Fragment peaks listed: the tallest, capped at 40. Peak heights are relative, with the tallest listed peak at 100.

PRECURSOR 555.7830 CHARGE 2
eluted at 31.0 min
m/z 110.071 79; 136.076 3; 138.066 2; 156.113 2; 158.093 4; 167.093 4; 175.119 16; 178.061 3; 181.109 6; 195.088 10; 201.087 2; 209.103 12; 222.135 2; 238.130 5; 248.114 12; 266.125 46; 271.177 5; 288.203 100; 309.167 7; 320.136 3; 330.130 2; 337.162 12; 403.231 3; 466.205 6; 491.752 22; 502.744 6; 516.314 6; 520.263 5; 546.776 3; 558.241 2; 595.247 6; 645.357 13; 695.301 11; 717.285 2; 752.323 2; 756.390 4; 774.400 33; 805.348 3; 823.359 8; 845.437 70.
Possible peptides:
- AGHAEELDLR (confidence 99%)
Elemental formula: C46H75N15O17
Calculated monoisotopic mass: 1109.5465 Da
Precursor error: +4.4 ppm
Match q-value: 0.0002
Annotation:
y2: 288.203
imm H: 110.071
y7: 845.437
b3: 266.125
y6: 774.400
y8²⁺: 491.752
y1: 175.119
y5: 645.357
b4: 337.162
b3-H2O: 248.114
int(HA): 209.103
int(GH): 195.088
b8: 823.359
a4: 309.167
y4: 516.314
b6: 595.247
int(HA-CO): 181.109
b5: 466.205
y2-NH3: 271.177
y9²⁺: 520.263
a3: 238.130
y1-NH3: 158.093
y6-H2O: 756.390
int(GH-CO): 167.093
y3: 403.231
b8-H2O: 805.348
p-H2O²⁺: 546.776
int(AEE): 330.130
int(AE): 201.087

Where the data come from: The peptides result from digestion with trypsin. Fragmented using HCD.